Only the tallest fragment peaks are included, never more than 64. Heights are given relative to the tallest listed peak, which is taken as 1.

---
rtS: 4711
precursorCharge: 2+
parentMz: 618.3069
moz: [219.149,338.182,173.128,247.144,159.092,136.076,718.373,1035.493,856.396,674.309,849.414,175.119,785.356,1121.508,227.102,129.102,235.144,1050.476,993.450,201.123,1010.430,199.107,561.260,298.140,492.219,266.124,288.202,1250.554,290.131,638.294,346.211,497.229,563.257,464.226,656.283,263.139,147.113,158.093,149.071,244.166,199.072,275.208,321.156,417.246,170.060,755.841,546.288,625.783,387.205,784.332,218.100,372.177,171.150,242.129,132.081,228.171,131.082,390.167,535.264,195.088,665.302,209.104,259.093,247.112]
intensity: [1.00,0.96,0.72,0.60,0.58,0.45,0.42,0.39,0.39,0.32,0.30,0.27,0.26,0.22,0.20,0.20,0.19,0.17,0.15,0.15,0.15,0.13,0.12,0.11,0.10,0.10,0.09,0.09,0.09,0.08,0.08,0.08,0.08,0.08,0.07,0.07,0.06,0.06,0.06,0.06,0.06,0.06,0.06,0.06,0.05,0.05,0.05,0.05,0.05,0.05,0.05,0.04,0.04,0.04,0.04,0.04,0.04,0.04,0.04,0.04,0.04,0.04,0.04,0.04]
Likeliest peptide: TVWMTAEELR (prob. 99%)
Modified residues: none | Monoisotopic mass: 1234.6016 Da | Error: -1.9 ppm | Matched intensity: 30% | From protein: Phosphatase NudJ (nudJ, Q1LJ44) | Protein positions: 115-124
Peak assignments: 158.093: y(1)-NH3, 159.092: W immonium, 173.128: a(2), 175.119: y(1), 201.123: b(2), 288.202: y(2), 372.177: internal EEL, 387.205: b(3), 417.246: y(3), 546.288: y(4), 718.373: y(6), 849.414: y(7), 1035.493: y(8)
Probable co-eluting peptide: FVVYPEAGHAFNADYR (3+, m/z 619.30): 247.144: b(2), 338.182: y(2), 346.211: b(3), 638.294: y(5), 785.356: y(6), 856.396: y(7), 993.450: y(8), 1050.476: y(9), 1121.508: y(10), 1250.554: y(11)

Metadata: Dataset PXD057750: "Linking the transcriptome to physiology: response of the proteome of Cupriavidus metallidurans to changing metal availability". Species sampled: Cupriavidus metallidurans CH34. Experimental condition: medium: Tris-buffered mineral salt medium with sodium gluconate. Proteins were subjected to digestion with trypsin. MS2 spectra: HCD, acquired on Orbitrap Exploris 480.